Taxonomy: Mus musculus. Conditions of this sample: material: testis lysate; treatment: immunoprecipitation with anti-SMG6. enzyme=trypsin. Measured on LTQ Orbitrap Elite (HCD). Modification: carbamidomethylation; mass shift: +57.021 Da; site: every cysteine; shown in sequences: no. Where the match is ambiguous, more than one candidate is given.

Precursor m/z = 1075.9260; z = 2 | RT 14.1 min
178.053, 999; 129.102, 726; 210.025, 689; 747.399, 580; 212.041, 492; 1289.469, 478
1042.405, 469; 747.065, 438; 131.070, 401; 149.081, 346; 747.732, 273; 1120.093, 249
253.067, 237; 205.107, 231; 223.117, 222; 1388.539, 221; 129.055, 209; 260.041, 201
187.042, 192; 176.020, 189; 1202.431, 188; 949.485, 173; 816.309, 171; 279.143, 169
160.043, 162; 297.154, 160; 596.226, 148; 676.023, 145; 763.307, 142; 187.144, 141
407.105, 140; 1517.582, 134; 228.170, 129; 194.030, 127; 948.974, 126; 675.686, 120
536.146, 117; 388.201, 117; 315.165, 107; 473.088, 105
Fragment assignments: 596.226 is y4, 816.309 is y6, 1042.405 is y8, 1202.431 is y9, 1289.469 is y10, 1388.539 is y11, 1517.582 is y12, 228.170 is b2, 388.201 is b3, 763.307 is b6, 407.105 is int CDM, 536.146 is int CDME
First choice: VKCDMEVSCPEGYTCCR, very high
Modified residues: only the fixed ones | Chemical formula: C84H135N25O31S5 | Calculated monoisotopic mass: 2149.8359 Da | Share of listed intensity explained: 23% | Organism: Mus musculus | Cleavage: one end was not made by the enzyme | Order not fixed by the main ion series: V1-K2, D4-M5, P10-E11, G12-Y13, T14-R17